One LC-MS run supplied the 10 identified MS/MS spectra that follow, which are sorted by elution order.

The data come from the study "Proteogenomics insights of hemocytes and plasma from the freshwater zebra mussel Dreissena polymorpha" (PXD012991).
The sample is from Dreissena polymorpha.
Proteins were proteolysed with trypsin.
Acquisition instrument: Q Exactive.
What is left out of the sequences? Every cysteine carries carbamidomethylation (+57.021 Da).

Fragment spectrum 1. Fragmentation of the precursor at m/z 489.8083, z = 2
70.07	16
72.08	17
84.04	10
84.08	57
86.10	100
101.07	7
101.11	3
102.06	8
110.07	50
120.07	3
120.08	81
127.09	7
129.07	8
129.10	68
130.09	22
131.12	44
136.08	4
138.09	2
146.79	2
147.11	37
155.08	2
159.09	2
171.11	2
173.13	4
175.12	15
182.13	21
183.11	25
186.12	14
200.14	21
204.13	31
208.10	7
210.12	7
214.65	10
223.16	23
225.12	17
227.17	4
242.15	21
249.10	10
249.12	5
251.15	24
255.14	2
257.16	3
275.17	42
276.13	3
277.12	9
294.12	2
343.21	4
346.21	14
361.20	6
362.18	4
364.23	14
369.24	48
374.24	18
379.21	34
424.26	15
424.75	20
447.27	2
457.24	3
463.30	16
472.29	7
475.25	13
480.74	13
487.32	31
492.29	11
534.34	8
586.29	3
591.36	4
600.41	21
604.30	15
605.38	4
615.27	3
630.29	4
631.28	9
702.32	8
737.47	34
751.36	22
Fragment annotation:
- 72.08: imm. V
- 84.04: imm. Q-17
- 84.08: imm. K-17
- 86.10: imm. L/I
- 101.07: imm. Q
- 101.11: imm. K
- 110.07: imm. H
- 129.07: AG internal
- 129.10: y1-18
- 130.09: y1-17
- 147.11: y1
- 171.11: VA internal
- 186.12: y2-18
- 204.13: y2
- 223.16: HI-28 internal
- 225.12: b2-17
- 227.17: II internal
- 242.15: b2
- 251.15: HI internal
- 257.16: y3-18
- 275.17: y3
- 361.20: b3-18
- 362.18: b3-17
- 364.23: HII internal
- 369.24: y7^2+
- 374.24: y4
- 379.21: b3
- 424.75: y8-17^2+
- 463.30: HIIV internal
- 487.32: y5
- 492.29: b4
- 600.41: y6
- 605.38: b5
- 737.47: y7
Top candidate: LQHIIVAGK, 0.99

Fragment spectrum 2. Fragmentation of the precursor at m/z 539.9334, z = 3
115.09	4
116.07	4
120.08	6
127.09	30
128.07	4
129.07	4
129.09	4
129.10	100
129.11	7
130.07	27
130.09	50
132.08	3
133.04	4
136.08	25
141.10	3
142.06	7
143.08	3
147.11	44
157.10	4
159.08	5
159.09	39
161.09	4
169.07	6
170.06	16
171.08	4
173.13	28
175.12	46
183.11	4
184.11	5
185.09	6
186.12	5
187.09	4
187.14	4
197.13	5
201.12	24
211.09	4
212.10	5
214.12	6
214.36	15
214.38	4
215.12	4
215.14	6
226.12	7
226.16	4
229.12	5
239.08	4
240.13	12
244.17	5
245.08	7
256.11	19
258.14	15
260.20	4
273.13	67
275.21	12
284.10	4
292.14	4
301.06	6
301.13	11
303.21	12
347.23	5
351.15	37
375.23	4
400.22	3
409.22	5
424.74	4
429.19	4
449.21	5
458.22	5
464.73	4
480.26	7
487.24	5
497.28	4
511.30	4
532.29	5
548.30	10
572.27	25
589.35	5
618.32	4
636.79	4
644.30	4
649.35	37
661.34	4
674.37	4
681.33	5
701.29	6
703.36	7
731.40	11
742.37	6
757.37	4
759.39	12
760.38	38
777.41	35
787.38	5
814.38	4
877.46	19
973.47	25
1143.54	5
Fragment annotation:
- 129.10: y1-18
- 129.11: imm. R
- 130.09: y1-17
- 136.08: imm. Y
- 142.06: b2-18^2+
- 147.11: y1
- 229.12: b3^2+
- 258.14: y2-17
- 273.13: a2
- 301.13: b2
- 351.15: b5^2+
- 449.21: b7-18^2+
- 458.22: b7^2+
- 572.27: b9^2+
- 636.79: b10^2+
- 701.29: b5
- 703.36: y6
- 787.38: y7-17
- 814.38: b6
- 1143.54: b9
Top candidate: HYREDITLDEAQK, 0.99

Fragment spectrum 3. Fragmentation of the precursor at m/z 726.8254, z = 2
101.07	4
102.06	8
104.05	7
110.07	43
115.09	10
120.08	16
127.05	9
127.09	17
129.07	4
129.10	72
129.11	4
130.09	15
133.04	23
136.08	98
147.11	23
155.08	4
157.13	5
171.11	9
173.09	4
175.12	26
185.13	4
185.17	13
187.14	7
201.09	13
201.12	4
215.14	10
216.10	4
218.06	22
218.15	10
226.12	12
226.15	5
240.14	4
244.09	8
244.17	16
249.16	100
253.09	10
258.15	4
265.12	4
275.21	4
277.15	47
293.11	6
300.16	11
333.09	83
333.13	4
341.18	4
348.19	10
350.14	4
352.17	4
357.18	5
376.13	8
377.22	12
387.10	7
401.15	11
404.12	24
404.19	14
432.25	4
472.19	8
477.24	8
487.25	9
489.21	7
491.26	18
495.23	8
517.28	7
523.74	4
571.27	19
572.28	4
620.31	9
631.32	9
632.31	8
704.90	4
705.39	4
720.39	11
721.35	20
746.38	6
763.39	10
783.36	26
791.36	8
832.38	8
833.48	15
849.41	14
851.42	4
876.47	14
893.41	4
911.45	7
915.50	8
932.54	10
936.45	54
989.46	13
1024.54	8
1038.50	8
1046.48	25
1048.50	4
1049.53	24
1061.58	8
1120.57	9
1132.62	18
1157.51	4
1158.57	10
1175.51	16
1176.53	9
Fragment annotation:
- 101.07: imm. Q
- 102.06: imm. E
- 129.10: y1-18
- 130.09: y1-17
- 133.04: a1
- 147.11: y1
- 201.12: y2-17
- 218.06: b2
- 218.15: y2
- 244.09: GDA internal
- 300.16: DAL internal
- 333.09: b3
- 357.18: GDAL internal
- 376.13: a4
- 404.12: b4
- 491.26: y4
- 620.31: y5
- 721.35: y6
- 832.38: y7-17
- 849.41: y7
- 936.45: y8
- 1049.53: y9
- 1120.57: y10
Top candidate: CGDALSQTECLAK, 0.99

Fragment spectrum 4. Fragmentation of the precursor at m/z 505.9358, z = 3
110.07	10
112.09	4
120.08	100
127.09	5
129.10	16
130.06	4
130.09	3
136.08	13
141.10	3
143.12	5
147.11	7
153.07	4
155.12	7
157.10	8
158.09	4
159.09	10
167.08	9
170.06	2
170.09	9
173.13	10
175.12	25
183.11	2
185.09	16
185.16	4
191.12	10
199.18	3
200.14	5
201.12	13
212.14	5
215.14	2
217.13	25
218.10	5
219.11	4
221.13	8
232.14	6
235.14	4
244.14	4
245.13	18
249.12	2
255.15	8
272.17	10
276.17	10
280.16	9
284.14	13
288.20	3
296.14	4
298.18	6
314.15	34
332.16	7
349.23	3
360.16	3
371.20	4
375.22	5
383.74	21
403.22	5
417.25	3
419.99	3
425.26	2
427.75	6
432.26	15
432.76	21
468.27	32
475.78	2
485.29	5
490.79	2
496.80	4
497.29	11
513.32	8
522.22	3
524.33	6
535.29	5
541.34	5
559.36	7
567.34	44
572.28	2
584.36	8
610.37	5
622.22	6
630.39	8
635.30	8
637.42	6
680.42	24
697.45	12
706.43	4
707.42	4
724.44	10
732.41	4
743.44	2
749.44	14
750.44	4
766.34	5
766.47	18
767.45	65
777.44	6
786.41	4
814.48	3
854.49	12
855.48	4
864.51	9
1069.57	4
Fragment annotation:
- 110.07: imm. H
- 112.09: imm. R-17
- 120.08: imm. F
- 158.09: y1-17
- 175.12: y1
- 191.12: a2
- 219.11: b2
- 288.20: y2
- 375.22: y7-18^2+
- 427.75: y8^2+
- 535.29: y10^2+
- 541.34: y5-18
- 559.36: y5
- 630.39: y6
- 749.44: y7-18
- 750.44: y7-17
- 767.45: y7
- 854.49: y8
- 1069.57: y10
Top candidate: FADISQSHAGTLLR, 0.99

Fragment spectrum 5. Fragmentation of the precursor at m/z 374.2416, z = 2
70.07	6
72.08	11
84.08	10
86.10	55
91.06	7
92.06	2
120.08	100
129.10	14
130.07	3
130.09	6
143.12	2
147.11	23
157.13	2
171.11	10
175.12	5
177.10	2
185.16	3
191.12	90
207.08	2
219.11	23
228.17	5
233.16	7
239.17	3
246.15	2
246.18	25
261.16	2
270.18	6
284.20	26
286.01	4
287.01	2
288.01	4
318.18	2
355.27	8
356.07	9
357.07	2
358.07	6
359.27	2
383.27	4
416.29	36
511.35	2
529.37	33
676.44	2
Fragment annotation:
- 72.08: imm. V
- 84.08: imm. K-17
- 86.10: imm. L/I
- 120.08: imm. F
- 129.10: y1-18
- 130.09: y1-17
- 143.12: IG-28 internal
- 147.11: y1
- 171.11: IG internal
- 191.12: a2
- 219.11: b2
- 228.17: y2-18
- 233.16: FI-28 internal
- 246.18: y2
- 261.16: FI internal
- 270.18: GLV internal
- 284.20: IGL internal
- 318.18: FIG internal
- 359.27: y3
- 383.27: IGLV internal
- 416.29: y4
- 529.37: y5
- 676.44: y6
Top candidate: AFIGLVK, 0.99

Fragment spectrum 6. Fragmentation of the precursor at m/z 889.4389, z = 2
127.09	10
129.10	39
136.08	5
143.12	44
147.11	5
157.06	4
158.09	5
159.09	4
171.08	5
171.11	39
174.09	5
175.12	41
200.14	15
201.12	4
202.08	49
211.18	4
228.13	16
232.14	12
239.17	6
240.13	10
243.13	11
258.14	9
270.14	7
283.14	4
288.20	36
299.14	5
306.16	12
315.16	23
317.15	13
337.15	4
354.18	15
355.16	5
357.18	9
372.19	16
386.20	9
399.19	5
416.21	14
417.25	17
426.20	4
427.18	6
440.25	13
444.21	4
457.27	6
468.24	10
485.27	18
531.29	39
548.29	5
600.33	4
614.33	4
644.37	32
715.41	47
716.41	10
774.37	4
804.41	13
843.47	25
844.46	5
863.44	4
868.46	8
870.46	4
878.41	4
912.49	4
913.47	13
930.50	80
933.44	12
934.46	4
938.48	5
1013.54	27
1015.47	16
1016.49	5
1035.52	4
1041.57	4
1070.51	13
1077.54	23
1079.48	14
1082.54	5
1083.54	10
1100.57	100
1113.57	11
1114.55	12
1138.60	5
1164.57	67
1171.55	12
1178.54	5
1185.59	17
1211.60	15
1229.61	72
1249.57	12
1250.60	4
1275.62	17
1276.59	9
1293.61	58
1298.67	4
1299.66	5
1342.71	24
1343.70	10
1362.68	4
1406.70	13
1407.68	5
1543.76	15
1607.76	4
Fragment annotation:
- 143.12: a2
- 158.09: y1-17
- 171.11: b2
- 174.09: SN-28 internal
- 175.12: y1
- 200.14: NL-28 internal
- 202.08: SN internal
- 228.13: NL internal
- 240.13: b3-18
- 243.13: LE internal
- 258.14: b3
- 288.20: y2
- 315.16: SNL internal
- 354.18: b4-18
- 355.16: b4-17
- 357.18: NLE internal
- 372.19: b4
- 417.25: y3
- 444.21: SNLE internal
- 457.27: a5
- 468.24: b5-17
- 485.27: b5
- 531.29: y4
- 644.37: y5
- 715.41: y6
- 843.47: y7
- 912.49: y8-18
- 913.47: y8-17
- 930.50: y8
- 1013.54: y9-64
- 1070.51: b11-64
- 1077.54: y9
- 1100.57: y10-64
- 1164.57: y10
- 1229.61: y11-64
- 1275.62: y11-18
- 1276.59: y11-17
- 1293.61: y11
- 1406.70: y12
- 1543.76: y14-64
- 1607.76: y14
Top candidate: AVSNLESM(+15.99)SQALNELR, 0.99

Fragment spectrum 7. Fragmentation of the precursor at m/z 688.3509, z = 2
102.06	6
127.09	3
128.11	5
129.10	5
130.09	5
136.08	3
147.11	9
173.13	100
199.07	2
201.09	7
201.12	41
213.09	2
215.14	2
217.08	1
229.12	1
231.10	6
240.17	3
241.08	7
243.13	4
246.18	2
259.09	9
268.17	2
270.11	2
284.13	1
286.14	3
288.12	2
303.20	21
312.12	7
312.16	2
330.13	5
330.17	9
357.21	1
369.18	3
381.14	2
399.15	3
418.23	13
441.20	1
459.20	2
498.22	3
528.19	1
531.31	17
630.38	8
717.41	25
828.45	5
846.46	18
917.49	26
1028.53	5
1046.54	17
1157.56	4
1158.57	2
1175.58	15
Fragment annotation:
- 102.06: imm. E
- 129.10: y1-18
- 130.09: y1-17
- 147.11: y1
- 173.13: a2
- 199.07: ES-18 internal
- 201.12: b2
- 215.14: LE-28 internal
- 217.08: ES internal
- 229.12: LD internal
- 231.10: EE-28 internal
- 241.08: EE-18 internal
- 243.13: LE internal
- 246.18: y2
- 259.09: EE internal
- 270.11: AES-18 internal
- 286.14: LDG internal
- 288.12: AES internal
- 303.20: y3
- 312.12: EEA-18 internal
- 312.16: b3-18
- 330.13: EEA internal
- 330.17: b3
- 418.23: y4
- 441.20: b4-18
- 459.20: b4
- 531.31: y5
- 630.38: y6
- 717.41: y7
- 828.45: y8-18
- 846.46: y8
- 917.49: y9
- 1028.53: y10-18
- 1046.54: y10
- 1175.58: y11
Top candidate: SLEEAESVLDGVK, 0.99

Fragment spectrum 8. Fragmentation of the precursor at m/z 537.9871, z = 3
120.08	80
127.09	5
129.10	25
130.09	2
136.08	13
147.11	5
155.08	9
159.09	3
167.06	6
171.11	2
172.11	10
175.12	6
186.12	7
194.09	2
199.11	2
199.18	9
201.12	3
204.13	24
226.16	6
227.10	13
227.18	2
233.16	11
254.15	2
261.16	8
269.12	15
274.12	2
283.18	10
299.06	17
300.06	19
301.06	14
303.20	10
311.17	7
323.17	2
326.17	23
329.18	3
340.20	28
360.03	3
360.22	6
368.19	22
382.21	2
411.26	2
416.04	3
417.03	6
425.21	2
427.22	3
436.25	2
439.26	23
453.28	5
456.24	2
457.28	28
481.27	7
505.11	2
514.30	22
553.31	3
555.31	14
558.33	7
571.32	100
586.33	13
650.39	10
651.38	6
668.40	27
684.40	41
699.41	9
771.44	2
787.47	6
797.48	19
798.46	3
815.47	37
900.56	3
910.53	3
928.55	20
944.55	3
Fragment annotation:
- 120.08: imm. F
- 127.09: GP-28 internal
- 129.10: y1-18
- 130.09: y1-17
- 147.11: y1
- 155.08: GP internal
- 171.11: LG internal
- 186.12: y2-18
- 199.11: TP internal
- 199.18: LL-28 internal
- 204.13: y2
- 227.10: PE internal
- 227.18: LL internal
- 233.16: LF-28 internal
- 254.15: PGV internal
- 261.16: LF internal
- 269.12: GGPG internal
- 303.20: y3
- 311.17: GPGV internal
- 326.17: PEV internal
- 360.22: y4
- 427.22: TPEV internal
- 439.26: PEVL internal
- 456.24: b4
- 457.28: y5
- 514.30: y6
- 555.31: b5
- 571.32: y7
- 586.33: PEVLF internal
- 650.39: b6-18
- 668.40: b6
- 684.40: y8
- 699.41: PEVLFL internal
- 787.47: a7
- 815.47: b7
- 900.56: a8
- 910.53: b8-18
- 928.55: b8
- 944.55: y10
Top candidate: KTPEVLFLLGGPGVGK, 0.99

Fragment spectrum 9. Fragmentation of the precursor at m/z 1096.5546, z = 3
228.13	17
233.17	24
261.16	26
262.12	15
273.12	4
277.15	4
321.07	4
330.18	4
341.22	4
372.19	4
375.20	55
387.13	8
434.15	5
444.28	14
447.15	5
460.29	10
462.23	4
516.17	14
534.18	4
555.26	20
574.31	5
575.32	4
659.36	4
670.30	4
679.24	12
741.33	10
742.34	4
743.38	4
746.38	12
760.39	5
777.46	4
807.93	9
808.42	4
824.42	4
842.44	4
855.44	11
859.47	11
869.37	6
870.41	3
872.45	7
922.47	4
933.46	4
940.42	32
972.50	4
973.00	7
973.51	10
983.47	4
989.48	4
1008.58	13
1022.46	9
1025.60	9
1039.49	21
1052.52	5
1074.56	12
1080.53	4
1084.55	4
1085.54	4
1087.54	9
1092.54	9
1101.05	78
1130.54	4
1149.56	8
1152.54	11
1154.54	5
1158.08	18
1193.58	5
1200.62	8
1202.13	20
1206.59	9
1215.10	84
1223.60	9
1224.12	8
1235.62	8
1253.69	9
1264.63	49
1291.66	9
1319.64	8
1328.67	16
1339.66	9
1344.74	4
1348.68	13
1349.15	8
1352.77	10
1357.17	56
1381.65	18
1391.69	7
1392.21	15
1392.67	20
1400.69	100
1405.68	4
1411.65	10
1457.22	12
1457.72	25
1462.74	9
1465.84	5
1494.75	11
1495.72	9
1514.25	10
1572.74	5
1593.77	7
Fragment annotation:
- 228.13: NI internal
- 233.17: a2
- 261.16: b2
- 262.12: FN internal
- 273.12: SGQ internal
- 372.19: NISG internal
- 375.20: b3
- 462.23: FNIS internal
- 575.32: b5
- 743.38: b7-17
- 760.39: b7
- 807.93: y13^2+
- 842.44: b8-17
- 859.47: b8
- 872.45: y14^2+
- 972.50: y16^2+
- 973.00: y16^2+ 13C
- 973.51: b9
- 1008.58: y8-17
- 1025.60: y8
- 1052.52: y17^2+
- 1087.54: b10
- 1092.54: y18-17^2+
- 1101.05: y18^2+
- 1149.56: y19-17^2+
- 1158.08: y19^2+
- 1206.59: y20-17^2+
- 1215.10: y20^2+
- 1264.63: y21^2+
- 1319.64: y22-18^2+
- 1328.67: y22^2+
- 1357.17: y23^2+
- 1391.69: y24-18^2+
- 1400.69: y24^2+
- 1457.22: y25^2+
- 1457.72: y25^2+ 13C
- 1514.25: y26^2+
Top candidate: LFNISGQVNNPCTVEEEMSIPLRELIER, 0.99

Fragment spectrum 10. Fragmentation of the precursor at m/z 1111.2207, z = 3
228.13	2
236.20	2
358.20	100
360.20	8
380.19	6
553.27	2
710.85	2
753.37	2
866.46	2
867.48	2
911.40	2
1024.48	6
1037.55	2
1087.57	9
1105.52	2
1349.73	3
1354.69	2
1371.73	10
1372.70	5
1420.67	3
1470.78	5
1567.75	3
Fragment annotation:
- 710.85: b13^2+
- 911.40: b8
- 1024.48: b9
- 1087.57: y9
- 1105.52: p-17^3+
- 1354.69: y12-17
- 1371.73: y12
- 1420.67: b13
- 1470.78: y13
- 1567.75: b14
Top candidate: ILDGEMDHIPEVAFYMVGNIEEVVQKAER, 0.90